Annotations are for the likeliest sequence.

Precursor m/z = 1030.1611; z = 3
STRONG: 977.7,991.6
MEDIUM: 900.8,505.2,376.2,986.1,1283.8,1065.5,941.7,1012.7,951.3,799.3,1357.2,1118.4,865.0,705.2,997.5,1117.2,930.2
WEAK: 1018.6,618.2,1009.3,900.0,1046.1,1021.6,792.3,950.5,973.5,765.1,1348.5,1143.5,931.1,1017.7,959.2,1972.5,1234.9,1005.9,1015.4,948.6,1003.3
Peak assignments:
| m/z | ion |
|---|---|
| 376.2 | y1 |
| 505.2 | y2 |
| 618.2 | y3 |
| 705.2 | y4 |
| 792.3 | y5 |
| 959.2 | y6 |
| 1046.1 | y7 |
| 1117.2 | y8 |
| 765.1 | b4 |
| 799.3 | b11^2+ |
| 865.0 | b12^2+ |
| 900.8 | b13^2+ |
| 951.3 | b14^2+ |
| 986.1 | b15^2+ |
| 1065.5 | b17^2+ |
| 1357.2 | b22^2+ |
| 930.2 | y15-H2O^2+ |
| 941.7 | b14-H2O^2+ |
| 977.7 | b15-H2O^2+ |
| 1143.5 | b19-H3PO4^2+ |
| 1012.7 | y16^2+ or b16-H2O^2+ |
| 1021.6 | y17-H3PO4^2+ or b16^2+ |
| 1118.4 | y18-NH3^2+ or y18-H2O^2+ |
| 997.5 | precursor-H3PO4^3+ |
Candidate peptides:
- (+229.16)-LC(+57.02)YVALDFEQEMATAASS(+79.97)SSLEK(+229.16) - 65%
- (+229.16)-LC(+57.02)YVALDFEQEMATAASSS(+79.97)SLEK(+229.16) - 25%
The site of the modification is ambiguous.
Neutral mass: 3087.461 Da

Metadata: The sample was sourced from Mus musculus. Proteins were subjected to digestion with trypsin. The fragments were produced by CID. Fragment masses are of low resolution, good to about 0.5 m/z.